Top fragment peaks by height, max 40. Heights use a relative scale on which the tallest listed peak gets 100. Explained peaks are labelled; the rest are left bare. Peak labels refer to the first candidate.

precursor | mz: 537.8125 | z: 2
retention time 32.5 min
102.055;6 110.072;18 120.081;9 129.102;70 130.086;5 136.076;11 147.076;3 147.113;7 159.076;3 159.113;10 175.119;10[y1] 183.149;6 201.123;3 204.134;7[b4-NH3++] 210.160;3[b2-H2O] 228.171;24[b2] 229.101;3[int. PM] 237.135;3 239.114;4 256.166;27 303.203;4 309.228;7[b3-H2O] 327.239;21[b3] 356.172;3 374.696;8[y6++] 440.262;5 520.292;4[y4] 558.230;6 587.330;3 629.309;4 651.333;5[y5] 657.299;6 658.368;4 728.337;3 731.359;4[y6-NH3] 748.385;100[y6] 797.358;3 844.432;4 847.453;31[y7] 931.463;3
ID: VKVPMMTLR
How sure: 99%
Also possible: none in contention
Mods: none
Chemical formula: C47H87N13O11S2
Monoisotopic mass: 1073.6089 Da
Explained intensity: 49%
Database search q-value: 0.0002
Measured neutral mass: 1073.610 Da
Order not fixed by the main ion series: V1-K2, M6-L8

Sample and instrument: The protease here was trypsin. Instrument used: Q Exactive HF-X.